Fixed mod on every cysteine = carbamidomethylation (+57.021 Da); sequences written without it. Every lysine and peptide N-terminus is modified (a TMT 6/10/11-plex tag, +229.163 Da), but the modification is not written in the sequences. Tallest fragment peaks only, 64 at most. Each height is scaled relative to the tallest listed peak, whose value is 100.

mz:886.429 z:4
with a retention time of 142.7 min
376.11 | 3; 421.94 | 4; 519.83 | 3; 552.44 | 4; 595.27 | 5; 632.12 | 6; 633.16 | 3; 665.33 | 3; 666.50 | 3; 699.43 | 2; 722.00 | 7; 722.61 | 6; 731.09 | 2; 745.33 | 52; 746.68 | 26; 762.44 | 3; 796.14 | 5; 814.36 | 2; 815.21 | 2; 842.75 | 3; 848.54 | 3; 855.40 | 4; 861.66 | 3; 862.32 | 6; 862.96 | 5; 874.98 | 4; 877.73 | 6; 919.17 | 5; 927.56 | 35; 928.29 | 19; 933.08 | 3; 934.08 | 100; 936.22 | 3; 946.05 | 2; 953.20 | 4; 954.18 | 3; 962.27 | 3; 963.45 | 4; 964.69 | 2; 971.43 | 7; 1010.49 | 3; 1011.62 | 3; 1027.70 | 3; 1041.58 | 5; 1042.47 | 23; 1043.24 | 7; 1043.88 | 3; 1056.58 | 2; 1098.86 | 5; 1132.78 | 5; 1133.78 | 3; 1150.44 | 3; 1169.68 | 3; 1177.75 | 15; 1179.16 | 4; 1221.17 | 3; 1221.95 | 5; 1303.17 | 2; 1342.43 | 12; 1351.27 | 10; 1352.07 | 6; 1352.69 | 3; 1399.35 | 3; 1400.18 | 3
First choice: SSVELPPYSGTLCSIQAEDELPDAGQEHQR (0.90)
Modifications: only the fixed ones; Intensity explained: 26%; Measured neutral mass: 3541.687 Da
Fragment matches:
1150.44 y(10)
1177.75 y(21)(2+)
1221.17 y(22)(2+)
1351.27 y(24)(2+)
745.33 b(5)
927.56 y(25)-H2O(3+)
1342.43 y(24)-H2O(2+) or y(24)-NH3(2+)

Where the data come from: The study covers Homo sapiens and Mus musculus. Sample details: material: hippocampus; tmt channels: Ubqln2 knockout and wild type littermates mixed; method: TMT10-plex SPS-MS3, Orbitrap Fusion; fraction: 10. Enzymatic digestion was performed using trypsin. Fragmented by CID. Fragments were measured at unit resolution, so match them within 0.5 m/z.